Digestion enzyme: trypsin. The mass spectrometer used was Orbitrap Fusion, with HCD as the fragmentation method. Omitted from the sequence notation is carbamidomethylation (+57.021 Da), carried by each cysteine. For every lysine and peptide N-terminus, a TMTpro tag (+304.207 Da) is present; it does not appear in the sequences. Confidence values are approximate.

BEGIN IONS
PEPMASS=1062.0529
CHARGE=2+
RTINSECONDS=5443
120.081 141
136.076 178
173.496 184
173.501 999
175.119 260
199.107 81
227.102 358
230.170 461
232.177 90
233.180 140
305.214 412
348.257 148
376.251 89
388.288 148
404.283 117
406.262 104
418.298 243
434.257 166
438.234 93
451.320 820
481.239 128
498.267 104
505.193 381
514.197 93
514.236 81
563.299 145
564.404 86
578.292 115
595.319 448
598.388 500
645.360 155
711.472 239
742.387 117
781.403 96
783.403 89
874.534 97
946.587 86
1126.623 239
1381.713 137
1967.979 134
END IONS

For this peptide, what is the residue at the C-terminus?
Arginine, written R.

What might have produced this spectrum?
#1 EEAFTDLSLAFPPPER | 0.99

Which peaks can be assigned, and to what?
y5 at 595.319, cleaved tag at 305.214, y1 at 175.119, y10 at 1126.623, b1 at 434.257, b2 at 563.299, imm(F) at 120.081, b10 at 1381.713, y4-NH3 at 481.239, y6 at 742.387, y5-NH3 at 578.292, a1 at 406.262, y4 at 498.267, b4 at 781.403